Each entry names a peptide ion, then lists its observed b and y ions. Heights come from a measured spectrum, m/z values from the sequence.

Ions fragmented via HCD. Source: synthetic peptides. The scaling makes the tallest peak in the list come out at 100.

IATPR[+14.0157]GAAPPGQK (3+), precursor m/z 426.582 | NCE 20
185.1284 14 b2
263.6528 5 y5(2+)
286.1761 2 b3
429.2456 3 y4
496.7854 21 y10(2+)
526.2984 4 y5
547.3093 100 y11(2+)
582.8278 95 y12(2+)
752.4413 2 b8

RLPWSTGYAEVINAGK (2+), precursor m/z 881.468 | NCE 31
147.1128 27 y1
204.1343 65 y2
270.1924 17 b2
275.1714 50 y3
389.2143 85 y4
502.2984 30 y5
516.7667 19 b9(2+)
553.3245 6 b4
581.2880 42 b10(2+)
601.3668 7 y6
630.8222 38 b11(2+)
640.3566 7 b5
687.3643 8 b12(2+)
744.3857 5 b13(2+)
746.8752 6 y14(2+)
779.9042 26 b14(2+)
798.4257 6 b7
801.4465 6 y8
961.4890 18 b8
1032.5261 25 b9
1161.5687 100 b10
1260.6372 78 b11
1373.7212 68 b12
1487.7642 34 b13
1492.7430 6 y14
1558.8013 27 b14
1615.8228 8 b15

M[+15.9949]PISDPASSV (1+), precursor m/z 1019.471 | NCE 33
205.1183 2 y2
245.0954 39 b2
292.1503 10 y3
358.1795 71 b3
445.2115 10 b4
460.2402 100 y5
560.2385 39 b5
575.2672 6 y6
662.2991 4 y7
728.3284 6 b7
815.3604 2 b8
872.4360 5 y9

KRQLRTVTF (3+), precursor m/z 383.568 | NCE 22
166.0863 66 y1
267.1339 10 y2
341.7272 1 b5(2+)
392.2510 3 b6(2+)
441.7852 34 b7(2+)
492.3091 100 b8(2+)

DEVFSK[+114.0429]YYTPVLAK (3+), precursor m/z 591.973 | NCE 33
147.1128 10 y1
218.1499 14 y2
245.0768 100 b2
264.1812 11 y5(2+)
314.7050 2 y6(2+)
331.2340 24 y3
344.1452 25 b3
430.3024 5 y4
491.2137 5 b4
527.3552 70 y5
578.2457 2 b5
598.8373 6 y9(2+)
628.4028 35 y6
642.3533 10 y10(2+)
715.8876 7 y11(2+)
765.4218 3 y12(2+)
791.4662 41 y7
820.3835 2 b6
954.5295 40 y8
983.4469 4 b7
1146.5103 2 b8
1196.6674 3 y9
1283.6995 4 y10

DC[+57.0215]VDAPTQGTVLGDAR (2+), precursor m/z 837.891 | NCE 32
175.1190 2 y1
246.1561 28 y2
276.0649 40 b2
361.1830 2 y3
375.1333 9 b3
418.2045 11 y4
490.1602 16 b4
531.2885 9 y5
557.7962 9 y11(2+)
561.1973 6 b5
593.3148 4 y12(2+)
630.3569 5 y6
731.4046 5 y7
788.4261 19 y8
916.4847 8 y9
1017.5323 7 y10
1114.5851 100 y11
1185.6222 19 y12
1300.6492 25 y13
1399.7175 5 y14

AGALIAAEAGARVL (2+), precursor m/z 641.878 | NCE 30
129.0659 3 b2
132.1019 86 y1
200.1030 51 b3
231.1703 3 y2
313.1870 100 b4
387.2714 3 y3
426.2711 10 b5
497.3082 8 b6
515.3300 13 y5
526.7960 11 b12(2+)
568.3453 3 b7
576.3302 27 b13(2+)
586.3671 22 y6
697.3879 21 b8
715.4097 19 y7
786.4468 35 y8
857.4839 71 y9
896.4836 46 b11
970.5680 30 y10
1083.6521 6 y11
1151.6531 16 b13

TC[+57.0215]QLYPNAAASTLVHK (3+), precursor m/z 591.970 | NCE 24
147.1128 5 y1
262.0856 63 b2
284.1717 11 y2
342.7056 5 y6(2+)
378.2242 9 y7(2+)
383.2401 5 y3
390.1442 24 b3
413.7427 12 y8(2+)
449.2613 7 y9(2+)
496.3242 4 y4
503.2282 27 b4
506.2827 1 y10(2+)
554.8091 100 y11(2+)
597.3719 9 y5
636.3408 68 y12(2+)
666.2916 33 b5
684.4039 35 y6
692.8828 31 y13(2+)
755.4410 53 y7
756.9121 68 y14(2+)
763.3444 3 b6
826.4781 27 y8
836.9274 3 y15(2+)
877.3873 9 b7
897.5153 11 y9
948.4244 8 b8
1011.5582 5 y10
1019.4615 1 b9
1108.6110 19 y11
1271.6743 4 y12

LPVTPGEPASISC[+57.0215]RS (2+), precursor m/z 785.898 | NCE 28
211.1441 34 b2
310.2125 23 b3
411.2602 58 b4
422.1816 1 y3
439.2134 5 y8(2+)
509.2137 7 y4
565.3344 1 b6
580.7719 45 y11(2+)
622.2977 4 y5
631.2957 32 y12(2+)
694.3770 10 b7
709.3298 4 y6
729.3563 26 y14(2+)
733.3770 1 b14(2+)
780.3669 1 y7
877.4196 43 y8
1006.4622 3 y9
1063.4836 8 y10
1160.5365 100 y11
1261.5841 21 y12
1360.6526 10 y13

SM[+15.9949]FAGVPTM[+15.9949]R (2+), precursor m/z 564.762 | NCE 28
175.1190 2 y1
235.0747 77 b2
382.1431 40 b3
423.2020 2 y3
447.7287 2 y8(2+)
453.1802 14 b4
510.2017 8 b5
520.2548 100 y4
609.2701 11 b6
619.3232 9 y5
676.3447 61 y6
747.3818 36 y7
894.4502 58 y8

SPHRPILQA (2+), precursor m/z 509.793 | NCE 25
185.0921 4 b2
218.1135 10 y2
322.1510 3 b3
331.1976 4 y3
401.2401 5 b7(2+)
417.7509 100 y7(2+)
465.2694 51 b8(2+)
466.2773 11 y8(2+)
478.2521 9 b4
541.3344 8 y5
688.3889 8 b6
697.4355 7 y6
801.4730 22 b7
834.4944 11 y7

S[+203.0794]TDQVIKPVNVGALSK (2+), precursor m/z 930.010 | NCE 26
147.1128 6 y1
234.1448 28 y2
347.2289 11 y3
475.2875 12 y5
676.9166 43 y13(2+)
688.3988 5 y7
734.4301 17 y14(2+)
884.5200 100 y9
1012.6149 65 y10
1125.6990 50 y11
1224.7675 13 y12